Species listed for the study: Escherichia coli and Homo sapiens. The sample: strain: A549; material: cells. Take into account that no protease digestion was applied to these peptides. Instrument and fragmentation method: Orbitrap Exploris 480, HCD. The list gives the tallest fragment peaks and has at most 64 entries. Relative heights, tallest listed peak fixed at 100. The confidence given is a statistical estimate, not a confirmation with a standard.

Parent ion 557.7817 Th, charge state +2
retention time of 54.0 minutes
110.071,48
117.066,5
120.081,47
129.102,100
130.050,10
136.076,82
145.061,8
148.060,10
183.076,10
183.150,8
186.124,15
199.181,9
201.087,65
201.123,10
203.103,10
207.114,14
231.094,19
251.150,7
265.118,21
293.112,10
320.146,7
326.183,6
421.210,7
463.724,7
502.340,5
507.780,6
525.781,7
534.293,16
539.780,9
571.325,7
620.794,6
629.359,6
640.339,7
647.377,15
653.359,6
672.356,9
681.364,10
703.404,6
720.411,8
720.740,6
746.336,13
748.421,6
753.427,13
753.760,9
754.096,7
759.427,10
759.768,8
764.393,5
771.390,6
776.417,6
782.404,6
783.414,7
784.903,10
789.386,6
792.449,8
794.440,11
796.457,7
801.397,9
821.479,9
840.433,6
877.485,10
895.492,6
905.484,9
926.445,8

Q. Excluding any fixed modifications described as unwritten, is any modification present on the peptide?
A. Yes, modified as follows: acetylation on the N-terminus.

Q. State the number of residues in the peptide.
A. 10 residues in total.

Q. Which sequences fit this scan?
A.
- [Acetyl]-SALEKSMHLG, 0.99

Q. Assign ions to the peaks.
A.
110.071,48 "immonium H"
117.066,5 "none"
120.081,47 "none"
129.102,100 "none"
130.050,10 "b1"
136.076,82 "none"
145.061,8 "none"
148.060,10 "none"
183.076,10 "b2-H2O"
183.150,8 "none"
186.124,15 "none"
199.181,9 "none"
201.087,65 "b2"
201.123,10 "none"
203.103,10 "none"
207.114,14 "none"
231.094,19 "none"
251.150,7 "none"
265.118,21 "none"
293.112,10 "none"
320.146,7 "none"
326.183,6 "y3"
421.210,7 "none"
463.724,7 "b8++"
502.340,5 "none"
507.780,6 "none"
525.781,7 "none"
534.293,16 "none"
539.780,9 "none"
571.325,7 "none"
620.794,6 "none"
629.359,6 "none"
640.339,7 "b6-H2O"
647.377,15 "none"
653.359,6 "none"
672.356,9 "y6"
681.364,10 "none"
703.404,6 "none"
720.411,8 "none"
720.740,6 "none"
746.336,13 "none"
748.421,6 "none"
753.427,13 "none"
753.760,9 "none"
754.096,7 "none"
759.427,10 "none"
759.768,8 "none"
764.393,5 "none"
771.390,6 "none"
776.417,6 "none"
782.404,6 "none"
783.414,7 "none"
784.903,10 "none"
789.386,6 "b7"
792.449,8 "none"
794.440,11 "none"
796.457,7 "none"
801.397,9 "y7"
821.479,9 "none"
840.433,6 "none"
877.485,10 "none"
895.492,6 "none"
905.484,9 "none"
926.445,8 "b8"
Further peaks fit a co-eluting peptide: YEKILFTEA [z=2] - b2 at 293.112, y3 at 320.146, b3 at 421.210, b4 at 534.293, b5 at 647.377, y7 at 821.479, b7 at 895.492